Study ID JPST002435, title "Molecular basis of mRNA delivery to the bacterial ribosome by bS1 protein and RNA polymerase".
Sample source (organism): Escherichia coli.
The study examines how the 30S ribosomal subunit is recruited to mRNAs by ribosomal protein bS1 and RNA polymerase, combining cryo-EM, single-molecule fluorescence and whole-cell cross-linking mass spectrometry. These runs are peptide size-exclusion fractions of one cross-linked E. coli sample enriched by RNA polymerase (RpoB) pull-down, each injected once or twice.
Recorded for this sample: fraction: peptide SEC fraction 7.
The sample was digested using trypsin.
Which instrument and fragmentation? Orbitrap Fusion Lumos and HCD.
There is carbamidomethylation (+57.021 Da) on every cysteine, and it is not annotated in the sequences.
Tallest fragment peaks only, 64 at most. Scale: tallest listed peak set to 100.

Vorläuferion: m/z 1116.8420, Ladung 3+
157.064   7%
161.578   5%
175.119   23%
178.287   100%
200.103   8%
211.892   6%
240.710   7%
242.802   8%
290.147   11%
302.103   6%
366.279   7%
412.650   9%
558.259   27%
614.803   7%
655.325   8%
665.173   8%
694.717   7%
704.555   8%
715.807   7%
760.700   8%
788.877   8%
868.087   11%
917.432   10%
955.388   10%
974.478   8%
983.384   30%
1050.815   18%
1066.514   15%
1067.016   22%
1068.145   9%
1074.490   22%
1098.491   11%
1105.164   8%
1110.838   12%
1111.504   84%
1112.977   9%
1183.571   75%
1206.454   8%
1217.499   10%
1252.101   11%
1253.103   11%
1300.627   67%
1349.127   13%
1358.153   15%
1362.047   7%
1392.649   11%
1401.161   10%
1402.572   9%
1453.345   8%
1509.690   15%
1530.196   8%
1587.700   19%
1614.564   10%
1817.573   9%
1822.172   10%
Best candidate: GAAMGCSNPHPHGQIWANSFLPNEAEREDR
Conf.: high
Precursor mass error: +2.8 ppm
Explained intensity: 50%
Source protein: Galactose-1-phosphate uridylyltransferase (galT, P09148)
Position in protein: 155-184
Peak identities: 175.119: y1; 290.147: y2; 558.259: y9 2+; 614.803: y10 2+; 788.877: y13 2+; 917.432: y15 2+; 1066.514: y18 2+; 1183.571: y20 2+; 1252.101: y21 2+; 1300.627: y22 2+; 1401.161: y24 2+; 1509.690: y26 2+; 200.103: b3; 983.384: b10; 1217.499: b12; 1402.572: b14; 1530.196: b28 2+; 1587.700: b29 2+; 1098.491: y9-NH3; 1349.127: y23-NH3 2+; 1392.649: y24-NH3 2+; 955.388: a10; 1110.838: precursor-H2O 3+; 1067.016: y18 2+ isotope